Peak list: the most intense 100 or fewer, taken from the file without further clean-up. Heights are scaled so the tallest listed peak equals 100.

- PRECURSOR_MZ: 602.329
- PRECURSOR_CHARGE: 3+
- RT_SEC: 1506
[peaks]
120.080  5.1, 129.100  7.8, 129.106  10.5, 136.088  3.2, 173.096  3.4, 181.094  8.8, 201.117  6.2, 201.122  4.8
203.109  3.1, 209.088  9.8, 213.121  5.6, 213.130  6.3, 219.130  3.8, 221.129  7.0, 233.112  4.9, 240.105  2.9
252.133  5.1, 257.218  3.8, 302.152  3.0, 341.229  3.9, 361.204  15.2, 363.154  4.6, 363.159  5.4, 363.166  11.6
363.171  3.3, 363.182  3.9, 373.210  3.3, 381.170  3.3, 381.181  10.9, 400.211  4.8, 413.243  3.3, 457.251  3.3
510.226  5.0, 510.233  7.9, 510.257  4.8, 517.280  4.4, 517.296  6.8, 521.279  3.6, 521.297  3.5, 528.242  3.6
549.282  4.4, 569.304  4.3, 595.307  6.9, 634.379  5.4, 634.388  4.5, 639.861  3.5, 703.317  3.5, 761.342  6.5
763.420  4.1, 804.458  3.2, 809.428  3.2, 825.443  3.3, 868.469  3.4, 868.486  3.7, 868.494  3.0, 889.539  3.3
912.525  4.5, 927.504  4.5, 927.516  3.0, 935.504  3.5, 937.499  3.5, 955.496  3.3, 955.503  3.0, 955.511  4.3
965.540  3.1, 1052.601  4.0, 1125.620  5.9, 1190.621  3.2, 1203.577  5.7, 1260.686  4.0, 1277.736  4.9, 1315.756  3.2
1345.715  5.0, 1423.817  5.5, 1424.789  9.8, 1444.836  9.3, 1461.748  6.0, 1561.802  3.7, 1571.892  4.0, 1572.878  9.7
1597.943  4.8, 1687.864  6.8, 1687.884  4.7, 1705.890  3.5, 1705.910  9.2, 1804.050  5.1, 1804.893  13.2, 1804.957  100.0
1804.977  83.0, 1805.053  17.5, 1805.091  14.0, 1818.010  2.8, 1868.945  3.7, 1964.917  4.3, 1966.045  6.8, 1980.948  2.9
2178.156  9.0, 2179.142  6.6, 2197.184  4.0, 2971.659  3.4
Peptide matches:
1) [-17.0265]-QPATFLARSPHVGVKDV | 99%
Monoisotopic mass: 1803.9632 Da
From protein: Progranulin (GRN, P28799)
Protein's organism: Homo sapiens
Measured neutral mass: 1803.965 Da
Residues whose order the peaks leave open: Q1-P2, L6-R8, P10-H11
Annotation:
m/z 233.112: y2
m/z 361.204: y3
m/z 517.296: y5
m/z 937.499: y9
m/z 1277.736: y12
m/z 1424.789: y13
m/z 763.420: y14++
m/z 209.088: b2
m/z 381.181: b4
m/z 528.242: b5
m/z 868.469: b8
m/z 955.503: b9
m/z 595.307: b11++
m/z 1345.715: b13
m/z 1572.878: b15
m/z 1687.884: b16
m/z 1260.686: y12-NH3
m/z 363.166: b4-H2O
m/z 510.233: b5-H2O
m/z 181.094: a2
m/z 252.133: a3
m/z 927.504: a9
m/z 1804.957: precursor
m/z 341.229: LAR internal
m/z 400.211: GVKD internal
m/z 120.080: immonium F

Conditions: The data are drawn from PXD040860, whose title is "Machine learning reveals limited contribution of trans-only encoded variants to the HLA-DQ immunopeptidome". The sample was taken from Homo sapiens. HLA-DQ affinity purification with SPVL3 antibody from cell pellets, acid elution, offline C18 RP-HPLC fractionation at pH 2 (2-min fractions), with iRT peptides added; nanoLC C18 gradient, TripleTOF 5600, positive mode IDA with CID. Experimental condition: run type: fraction series; strain: IHW09100; material: HLA-homozygous B lymphoblastoid cells; medium: RPMI with 15% fetal bovine serum and sodium pyruvate; extract: HLA-DQ-bound peptides (SPVL3 antibody affinity eluate); fraction: RP-HPLC fraction 21. The samples were not digested with a protease. Spectrometer: TripleTOF 5600.